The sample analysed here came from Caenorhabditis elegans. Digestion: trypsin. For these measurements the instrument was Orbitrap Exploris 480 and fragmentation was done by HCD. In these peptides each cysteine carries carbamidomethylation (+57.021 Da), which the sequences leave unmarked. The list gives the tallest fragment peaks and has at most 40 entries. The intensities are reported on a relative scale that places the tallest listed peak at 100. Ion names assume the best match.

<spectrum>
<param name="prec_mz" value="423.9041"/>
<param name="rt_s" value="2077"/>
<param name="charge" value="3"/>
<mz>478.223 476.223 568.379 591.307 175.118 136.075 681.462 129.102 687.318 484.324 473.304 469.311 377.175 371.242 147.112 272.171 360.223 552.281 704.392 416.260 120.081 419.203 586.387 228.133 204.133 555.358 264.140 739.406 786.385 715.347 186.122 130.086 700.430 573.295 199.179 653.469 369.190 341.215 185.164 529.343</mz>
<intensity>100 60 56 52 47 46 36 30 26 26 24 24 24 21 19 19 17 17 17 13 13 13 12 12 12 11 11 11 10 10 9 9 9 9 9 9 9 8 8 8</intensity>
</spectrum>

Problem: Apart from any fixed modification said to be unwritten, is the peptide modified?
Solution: No.

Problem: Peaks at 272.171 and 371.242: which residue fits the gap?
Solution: Between the peaks lies a gap of 99.071, matching valine (V), for which the residue mass is 99.068.

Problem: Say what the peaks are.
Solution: 175.118 (y1 +R), 272.171 (y2 +P), 371.242 (y3 +V), 186.122 (y3 2+), 484.324 (y4 +I), 555.358 (y5 +A), 552.281 (b4), 715.347 (b5 +Y), 786.385 (b6 +A), 136.075 (Y immonium)

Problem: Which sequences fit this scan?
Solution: KPYYYAIVPR (confident, 99%)

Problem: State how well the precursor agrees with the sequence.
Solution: Expected m/z 423.9045; deviation -1.0 ppm.

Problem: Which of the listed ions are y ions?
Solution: y1, y2, y3, y4 and y5.

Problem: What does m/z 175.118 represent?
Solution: At m/z 175.118 the ion is y1, which denotes the last residue (R), charge 1+.